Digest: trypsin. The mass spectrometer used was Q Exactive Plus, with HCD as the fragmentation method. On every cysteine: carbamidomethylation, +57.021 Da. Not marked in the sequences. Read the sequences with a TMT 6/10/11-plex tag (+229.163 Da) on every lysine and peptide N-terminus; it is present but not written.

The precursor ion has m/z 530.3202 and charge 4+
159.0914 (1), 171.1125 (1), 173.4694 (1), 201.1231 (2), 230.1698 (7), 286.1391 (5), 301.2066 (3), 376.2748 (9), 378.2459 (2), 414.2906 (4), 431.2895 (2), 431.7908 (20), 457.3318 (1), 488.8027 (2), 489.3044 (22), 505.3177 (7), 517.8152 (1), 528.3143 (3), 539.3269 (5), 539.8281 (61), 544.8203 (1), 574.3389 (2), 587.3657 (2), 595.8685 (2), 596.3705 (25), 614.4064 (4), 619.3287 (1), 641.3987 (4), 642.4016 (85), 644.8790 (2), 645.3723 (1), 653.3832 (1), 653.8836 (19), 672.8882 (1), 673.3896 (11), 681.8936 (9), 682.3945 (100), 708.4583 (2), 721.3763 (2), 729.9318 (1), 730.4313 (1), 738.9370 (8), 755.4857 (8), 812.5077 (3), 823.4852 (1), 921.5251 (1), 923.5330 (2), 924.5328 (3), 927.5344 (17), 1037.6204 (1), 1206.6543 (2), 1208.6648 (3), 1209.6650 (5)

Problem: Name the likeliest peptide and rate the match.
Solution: AIDILGDLTDKEK (0.99)

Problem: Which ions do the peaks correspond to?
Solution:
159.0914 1 unassigned
171.1125 1 internal LG
173.4694 1 unassigned
201.1231 2 unassigned
230.1698 7 cleaved tag
286.1391 5 internal LGD
301.2066 3 b1+
376.2748 9 y1+
378.2459 2 unassigned
414.2906 4 b2+
431.2895 2 unassigned
431.7908 20 y3++
457.3318 1 unassigned
488.8027 2 unassigned
489.3044 22 y4++
505.3177 7 y2+
517.8152 1 unassigned
528.3143 3 unassigned
539.3269 5 unassigned
539.8281 61 y5++
544.8203 1 unassigned
574.3389 2 internal TDK
587.3657 2 y6-H2O++
595.8685 2 unassigned
596.3705 25 y6++
614.4064 4 a4+
619.3287 1 unassigned
641.3987 4 unassigned
642.4016 85 b4+
644.8790 2 y7-H2O++
645.3723 1 y7-NH3++
653.3832 1 unassigned
653.8836 19 y7++
672.8882 1 unassigned
673.3896 11 y8-H2O++
681.8936 9 unassigned
682.3945 100 y8++
708.4583 2 unassigned
721.3763 2 unassigned
729.9318 1 y9-H2O++
730.4313 1 y9-H2O++ iso1
738.9370 8 y9++
755.4857 8 b5+
812.5077 3 b6+
823.4852 1 unassigned
921.5251 1 unassigned
923.5330 2 unassigned
924.5328 3 unassigned
927.5344 17 b7+
1037.6204 1 unassigned
1206.6543 2 unassigned
1208.6648 3 unassigned
1209.6650 5 unassigned

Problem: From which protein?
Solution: Malate dehydrogenase (CTHT_0070260, G0SHJ7, Chaetomium thermophilum), residues 291 to 303.

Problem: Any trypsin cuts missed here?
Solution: 1 skipped, after K11.

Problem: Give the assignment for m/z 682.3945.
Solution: The m/z 682.3945 peak is y8++, meaning the last 8 residues (GDLTDKEK), charge 2+.

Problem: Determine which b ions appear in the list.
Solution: b1, b2, b4, b5, b6 and b7.